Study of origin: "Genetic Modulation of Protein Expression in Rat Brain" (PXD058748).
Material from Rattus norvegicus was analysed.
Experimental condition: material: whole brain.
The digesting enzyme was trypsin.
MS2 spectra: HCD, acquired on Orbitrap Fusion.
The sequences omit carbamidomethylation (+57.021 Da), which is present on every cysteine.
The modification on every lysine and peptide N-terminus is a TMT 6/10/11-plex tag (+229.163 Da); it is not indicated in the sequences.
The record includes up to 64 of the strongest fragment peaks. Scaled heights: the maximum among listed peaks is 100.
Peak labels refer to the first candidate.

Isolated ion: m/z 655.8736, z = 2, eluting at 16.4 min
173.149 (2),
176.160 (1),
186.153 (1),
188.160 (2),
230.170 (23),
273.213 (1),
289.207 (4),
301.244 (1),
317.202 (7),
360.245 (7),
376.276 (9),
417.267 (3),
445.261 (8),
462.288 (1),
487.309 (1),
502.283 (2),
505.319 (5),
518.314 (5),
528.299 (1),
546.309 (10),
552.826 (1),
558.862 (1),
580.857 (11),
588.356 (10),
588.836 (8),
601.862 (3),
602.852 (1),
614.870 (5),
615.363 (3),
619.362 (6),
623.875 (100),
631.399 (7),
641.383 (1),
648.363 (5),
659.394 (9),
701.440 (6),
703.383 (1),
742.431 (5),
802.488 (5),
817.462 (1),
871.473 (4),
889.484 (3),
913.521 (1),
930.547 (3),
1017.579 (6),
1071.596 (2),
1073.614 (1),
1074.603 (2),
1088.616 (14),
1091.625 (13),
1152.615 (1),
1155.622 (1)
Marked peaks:
p-CH4SO(2+): 623.875
whole tag: 230.170
b_3: 546.309
y_3-CH4SO: 588.356
b_4: 659.394
y_1: 376.276
b_2: 445.261
b_1: 317.202
a_4: 631.399
y_4-CH4SO: 701.440
b_5-CH4SO: 742.431
y_2: 505.319
y_5-CH4SO: 802.488
a_3: 518.314
b_6-CH4SO: 871.473
a_1: 289.207
a_2: 417.267
y_6-CH4SO: 930.547
b_4-H2O: 641.383
b_3-H2O: 528.299
y_2-H2O: 487.309
Putative peptide: SQTLM[+15.9949]EK
Posterior probability: 99%
Other candidates: nothing close
Chemical formula: C50[13C]8H101N11[15N]2O18S
Monoisotopic mass: 1309.7317 Da
Error: +0.7 ppm
Cleavages seen: 6 of 6
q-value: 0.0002
Protein match: Early endosome antigen 1 (Eea1, A0A8I6AIN6)
Protein's organism: Rattus norvegicus